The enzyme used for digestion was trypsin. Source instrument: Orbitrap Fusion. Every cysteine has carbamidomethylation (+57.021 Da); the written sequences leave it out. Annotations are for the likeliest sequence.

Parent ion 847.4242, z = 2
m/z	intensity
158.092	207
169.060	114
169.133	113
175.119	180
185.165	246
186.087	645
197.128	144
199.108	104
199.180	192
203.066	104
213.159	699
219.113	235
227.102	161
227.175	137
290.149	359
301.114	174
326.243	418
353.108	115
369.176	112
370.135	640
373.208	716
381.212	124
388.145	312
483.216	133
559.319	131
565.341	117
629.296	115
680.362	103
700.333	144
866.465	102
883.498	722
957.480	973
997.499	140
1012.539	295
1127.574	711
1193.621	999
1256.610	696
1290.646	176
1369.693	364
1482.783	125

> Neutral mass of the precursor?
It comes to 1692.834 Da, via (m/z − 1.00728) × 2.

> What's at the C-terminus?
Lysine (K).

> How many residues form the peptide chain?
The peptide is 16 residues long.

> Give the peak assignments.
y3 +SFK (381.212), y6 +DAI (680.362), y8 +SV (866.465), y9 +M (997.499), y11 +PV (1193.621), b2 +NA (186.087), b3 +D (301.114), b4 +S (388.145), b2-NH3 (169.060), b4-H2O (370.135), b5-H2O (483.216), a2 (158.092), PVMSVD internal (629.296)

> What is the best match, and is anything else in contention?
#1 NADSIPVMSVDAISFK | confident, 99%
Likely also present: VLLIEDEPNIAEAIR [z=2] - y1 (175.119), b2 (213.159), b3 (326.243), y5 (559.319), y8 (883.498), y9 (1012.539), y10 (1127.574), y11 (1256.610), y12 (1369.693), y13 (1482.783)